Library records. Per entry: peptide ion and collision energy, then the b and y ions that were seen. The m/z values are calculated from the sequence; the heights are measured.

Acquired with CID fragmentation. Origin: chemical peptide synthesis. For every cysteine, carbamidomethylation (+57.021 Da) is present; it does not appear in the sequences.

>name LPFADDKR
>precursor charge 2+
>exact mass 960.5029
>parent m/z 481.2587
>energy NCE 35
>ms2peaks
(175.119, 9) <y1+>
(211.144, 7) <b2+>
(303.214, 80) <y2+>
(358.213, 4) <b3+>
(376.190, 27) <y6++>
(418.241, 4) <y3+>
(424.717, 100) <y7++>
(429.250, 3) <b4+>
(533.268, 7) <y4+>
(544.277, 4) <b5+>
(604.305, 12) <y5+>
(659.304, 60) <b6+>
(751.373, 26) <y6+>
(787.398, 4) <b7+>
(848.426, 2) <y7+>
$$$$

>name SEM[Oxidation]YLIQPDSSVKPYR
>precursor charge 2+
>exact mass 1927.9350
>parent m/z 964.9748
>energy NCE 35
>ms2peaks
(364.117, 2) <b3+>
(435.235, 17) <y3+>
(527.181, 5) <b4+>
(563.330, 7) <y4+>
(640.265, 15) <b5+>
(662.398, 2) <y5+>
(701.888, 3) <y12++>
(749.430, 3) <y6+>
(753.349, 13) <b6+>
(783.420, 5) <y13++>
(836.462, 25) <y7+>
(856.937, 10) <y14++>
(881.407, 8) <b7+>
(921.459, 2) <y15++>
(951.489, 2) <y8+>
(1048.542, 100) <y9+>
(1176.601, 48) <y10+>
(1289.685, 30) <y11+>
(1366.620, 3) <b12+>
(1402.769, 5) <y12+>
(1494.714, 2) <b13+>
(1565.832, 2) <y13+>
$$$$

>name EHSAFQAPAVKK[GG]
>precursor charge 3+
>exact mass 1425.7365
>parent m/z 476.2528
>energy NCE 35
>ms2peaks
(261.156, 2) <y1+>
(328.708, 100) <y5++>
(350.656, 10) <b6++>
(354.141, 1) <b3+>
(364.227, 9) <y6++>
(386.175, 26) <b7++>
(389.251, 3) <y2+>
(425.178, 1) <b4+>
(428.256, 1) <y7++>
(434.701, 3) <b8++>
(470.220, 11) <b9++>
(488.319, 6) <y3+>
(501.790, 5) <y8++>
(559.356, 7) <y4+>
(572.246, 3) <b5+>
(580.825, 4) <y10++>
(656.409, 62) <y5+>
(700.305, 6) <b6+>
(727.446, 6) <y6+>
(771.342, 22) <b7+>
$$$$

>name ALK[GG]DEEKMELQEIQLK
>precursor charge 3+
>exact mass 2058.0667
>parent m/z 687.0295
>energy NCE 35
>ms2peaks
(260.197, 9) <y2+>
(379.724, 5) <y6++>
(388.255, 15) <y3+>
(400.693, 1) <b6++>
(427.266, 45) <b3+>
(436.266, 13) <y7++>
(464.740, 3) <b7++>
(501.340, 40) <y4+>
(530.261, 17) <b8++>
(542.293, 8) <b4+>
(566.308, 5) <y9++>
(594.782, 46) <b9++>
(630.382, 78) <y5+>
(651.324, 100) <b10++>
(671.336, 10) <b5+>
(694.876, 2) <y11++>
(715.353, 25) <b11++>
(758.441, 67) <y6+>
(759.398, 48) <y12++>
(779.875, 45) <b12++>
(800.378, 16) <b6+>
(816.911, 67) <y13++>
(836.417, 34) <b13++>
(871.525, 54) <y7+>
(900.446, 29) <b14++>
(928.473, 15) <b7+>
(937.980, 49) <y14++>
(956.988, 11) <b15++>
(994.522, 1) <y15++>
(1000.567, 17) <y8+>
(1059.514, 6) <b8+>
(1131.608, 7) <y9+>
(1188.557, 9) <b9+>
(1301.641, 6) <b10+>
$$$$

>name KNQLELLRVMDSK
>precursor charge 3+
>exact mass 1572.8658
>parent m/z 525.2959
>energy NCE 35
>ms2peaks
(234.145, 26) <y2+>
(481.279, 3) <y8++>
(602.342, 1) <y10++>
(613.330, 2) <b5+>
(666.371, 3) <y11++>
(670.871, 100) <b11++>
(714.387, 4) <b12++>
(723.393, 25) <y12++>
$$$$

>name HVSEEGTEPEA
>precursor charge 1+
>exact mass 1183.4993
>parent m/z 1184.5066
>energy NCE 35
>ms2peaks
(582.252, 6) <b5+>
(639.273, 3) <b6+>
(732.305, 2) <y7+>
(740.321, 8) <b7+>
(861.347, 2) <y8+>
(869.364, 100) <b8+>
(948.379, 4) <y9+>
(966.416, 3) <b9+>
(1095.459, 18) <b10+>
$$$$

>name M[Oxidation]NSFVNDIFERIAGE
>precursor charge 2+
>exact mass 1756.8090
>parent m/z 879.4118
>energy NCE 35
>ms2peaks
(262.086, 5) <b2+>
(276.119, 2) <y3+>
(349.118, 8) <b3+>
(389.203, 4) <y4+>
(467.753, 2) <y8++>
(496.186, 5) <b4+>
(545.304, 32) <y5+>
(595.254, 9) <b5+>
(631.822, 3) <y11++>
(674.347, 25) <y6+>
(685.314, 35) <b11++>
(705.357, 2) <y12++>
(709.297, 7) <b6+>
(741.856, 52) <b12++>
(748.873, 4) <y13++>
(777.375, 100) <b13++>
(805.885, 29) <b14++>
(821.415, 69) <y7+>
(824.324, 12) <b7+>
(934.499, 18) <y8+>
(937.408, 15) <b8+>
(1049.526, 22) <y9+>
(1084.477, 6) <b9+>
(1163.569, 63) <y10+>
(1213.519, 12) <b10+>
(1262.638, 30) <y11+>
(1369.620, 14) <b11+>
(1409.706, 20) <y12+>
(1482.705, 11) <b12+>
(1496.738, 14) <y13+>
(1553.742, 2) <b13+>
$$$$

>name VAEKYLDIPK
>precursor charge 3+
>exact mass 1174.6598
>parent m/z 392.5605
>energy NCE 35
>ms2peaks
(147.113, 2) <y1+>
(171.113, 11) <b2+>
(244.166, 6) <y2+>
(293.184, 1) <y5++>
(300.155, 2) <b3+>
(352.703, 3) <b6++>
(357.250, 11) <y3+>
(374.716, 12) <y6++>
(410.216, 2) <b7++>
(428.250, 2) <b4+>
(438.763, 8) <y7++>
(466.758, 2) <b8++>
(472.277, 10) <y4+>
(503.284, 100) <y8++>
(515.284, 3) <b9++>
(538.803, 89) <y9++>
(585.361, 2) <y5+>
(591.314, 1) <b5+>
(748.424, 3) <y6+>
(819.425, 2) <b7+>
$$$$